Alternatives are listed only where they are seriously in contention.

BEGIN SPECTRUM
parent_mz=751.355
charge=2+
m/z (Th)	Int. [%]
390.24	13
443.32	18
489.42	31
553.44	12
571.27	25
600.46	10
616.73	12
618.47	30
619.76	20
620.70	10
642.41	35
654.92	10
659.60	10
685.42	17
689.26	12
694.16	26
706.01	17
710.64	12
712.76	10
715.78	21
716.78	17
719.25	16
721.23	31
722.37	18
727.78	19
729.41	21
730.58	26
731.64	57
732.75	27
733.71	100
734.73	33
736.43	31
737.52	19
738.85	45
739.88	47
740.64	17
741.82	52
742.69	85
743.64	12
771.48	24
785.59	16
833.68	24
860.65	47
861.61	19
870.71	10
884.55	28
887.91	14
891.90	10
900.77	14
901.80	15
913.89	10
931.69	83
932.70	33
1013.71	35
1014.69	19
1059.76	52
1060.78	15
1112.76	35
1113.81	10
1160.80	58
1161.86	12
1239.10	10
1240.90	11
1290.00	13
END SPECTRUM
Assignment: DPETQAELEVQDK
Probability: 99%
Could also be: none in contention
Mods: none | Formula: C62H100N16O27 | Intensity explained: 50% | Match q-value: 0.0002 | Measured neutral mass: 1500.695 Da
Identified fragments:
443.32 b4+
489.42 y4+
553.44 b5-H2O+
600.46 y5-H2O+
618.47 y5+
642.41 b6+
694.16 y12++
731.64 y6+
732.75 y6+ isotope
742.69 prec-H2O++
771.48 b7+
860.65 y7+
861.61 y7+ isotope
884.55 b8+
931.69 y8+
932.70 y8+ isotope
1013.71 b9+
1014.69 b9+ isotope
1059.76 y9+
1060.78 y9+ isotope
1112.76 b10+
1113.81 b10+ isotope
1160.80 y10+
1161.86 y10+ isotope
1240.90 b11+

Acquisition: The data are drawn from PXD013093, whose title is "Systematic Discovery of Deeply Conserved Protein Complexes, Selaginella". Taxonomy: Selaginella moellendorffii. Sample conditions: run type: fraction series; material: green tissue; extract: native protein extract, size exclusion chromatography; fraction: SEC fraction 23. Proteins were proteolysed with trypsin. Measurements were performed with Orbitrap Fusion Lumos as the instrument. Fragment masses are of low resolution, good to about 0.5 m/z.